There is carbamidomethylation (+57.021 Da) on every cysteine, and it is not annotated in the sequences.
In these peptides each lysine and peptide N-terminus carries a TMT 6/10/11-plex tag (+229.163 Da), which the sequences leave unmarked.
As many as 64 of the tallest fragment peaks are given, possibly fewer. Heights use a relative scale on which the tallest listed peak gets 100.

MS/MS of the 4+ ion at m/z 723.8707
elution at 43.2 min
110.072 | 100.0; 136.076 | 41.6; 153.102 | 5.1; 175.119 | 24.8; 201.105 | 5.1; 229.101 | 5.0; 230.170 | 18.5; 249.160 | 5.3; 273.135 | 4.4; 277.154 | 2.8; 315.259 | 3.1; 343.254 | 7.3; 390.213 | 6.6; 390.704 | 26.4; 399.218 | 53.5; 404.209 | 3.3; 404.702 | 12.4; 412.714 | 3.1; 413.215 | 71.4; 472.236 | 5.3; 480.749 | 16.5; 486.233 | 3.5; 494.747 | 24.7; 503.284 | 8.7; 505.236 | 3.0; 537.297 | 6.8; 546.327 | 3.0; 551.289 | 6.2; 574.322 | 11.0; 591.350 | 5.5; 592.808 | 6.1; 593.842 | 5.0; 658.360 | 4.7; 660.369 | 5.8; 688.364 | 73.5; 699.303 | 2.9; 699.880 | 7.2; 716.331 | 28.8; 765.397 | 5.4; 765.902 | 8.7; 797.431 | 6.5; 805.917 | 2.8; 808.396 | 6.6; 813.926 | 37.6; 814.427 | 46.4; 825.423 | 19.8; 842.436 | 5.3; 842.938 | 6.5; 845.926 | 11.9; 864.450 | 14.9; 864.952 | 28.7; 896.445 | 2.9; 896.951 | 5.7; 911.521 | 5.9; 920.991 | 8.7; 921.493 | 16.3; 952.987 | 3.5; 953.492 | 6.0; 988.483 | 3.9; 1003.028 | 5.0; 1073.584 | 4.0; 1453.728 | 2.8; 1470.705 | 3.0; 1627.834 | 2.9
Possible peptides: {"ICANHYITPM[Oxidation]MELKPNAGSDR": "low", "ICANHYITPMM[Oxidation]ELKPNAGSDR": "low"}
These differ only in where the modification sits.
From protein: RAN binding protein 1 (Ranbp1, D4A2G9); Position in protein: 114-134; Neutral mass: 2891.454 Da
Marked peaks, taking the likeliest candidate:
110.072 → immonium H
136.076 → immonium Y
175.119 → y1
230.170 → cleaved tag
249.160 → internal YI-CO
277.154 → internal YI
315.259 → a1
343.254 → b1
404.209 → b5-H2O++
404.702 → b5-NH3++
413.215 → b5++
486.233 → b6-NH3++
494.747 → b6++
503.284 → b2
505.236 → y5
537.297 → y8++
546.327 → a3
551.289 → b7++
574.322 → b3
592.808 → b8-H2O++
593.842 → y9++
658.360 → y10++
660.369 → a4
688.364 → b4
699.303 → y7-NH3
716.331 → y7
797.431 → a5
808.396 → b5-NH3
813.926 → y13-CH4SO++
814.427 → y13-CH4SO++ M+1
825.423 → b5
845.926 → y13++
864.450 → y14-CH4SO++
864.952 → y14-CH4SO++ M+1
896.445 → y14++
896.951 → y14++ M+1
920.991 → y15-CH4SO++
921.493 → y15-CH4SO++ M+1
952.987 → y15++
953.492 → y15++ M+1
988.483 → b6
1073.584 → y8

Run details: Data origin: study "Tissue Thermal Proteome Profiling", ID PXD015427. Origin (species): Rattus norvegicus. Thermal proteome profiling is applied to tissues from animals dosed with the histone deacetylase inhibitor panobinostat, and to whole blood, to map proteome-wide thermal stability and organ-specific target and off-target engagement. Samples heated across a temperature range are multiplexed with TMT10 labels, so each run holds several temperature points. The peptides result from digestion with trypsin. Spectra were recorded on Q Exactive using HCD fragmentation.